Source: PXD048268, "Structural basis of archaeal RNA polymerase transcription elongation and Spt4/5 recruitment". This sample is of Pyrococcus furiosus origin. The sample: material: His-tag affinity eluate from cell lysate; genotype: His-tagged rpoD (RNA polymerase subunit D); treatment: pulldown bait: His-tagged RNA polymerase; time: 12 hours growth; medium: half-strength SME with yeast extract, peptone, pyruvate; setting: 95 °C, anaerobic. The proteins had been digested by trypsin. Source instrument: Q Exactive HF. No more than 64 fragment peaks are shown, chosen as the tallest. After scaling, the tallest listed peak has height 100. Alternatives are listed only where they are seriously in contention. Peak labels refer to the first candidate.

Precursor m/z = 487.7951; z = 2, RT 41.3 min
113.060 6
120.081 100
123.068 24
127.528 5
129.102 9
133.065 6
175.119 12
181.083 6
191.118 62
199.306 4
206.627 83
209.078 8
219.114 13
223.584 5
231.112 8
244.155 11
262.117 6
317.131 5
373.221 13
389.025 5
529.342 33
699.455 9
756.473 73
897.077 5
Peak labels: {"120.08": "imm(F)", "175.12": "y1", "191.12": "a2", "219.11": "b2", "262.12": "internal FGG", "529.34": "y5", "699.46": "y7", "756.47": "y8"}
Peptide: AFGGLGAILR
ID confidence: high, 90%
Close rivals: none found
Chemical formula: C45H75N13O11 | Calculated mass: 973.5709 Da | Intensity explained: 60% | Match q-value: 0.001 | Protein: Peptide chain release factor subunit 1 (prf1, Q8U0J4) | Taxon: Pyrococcus furiosus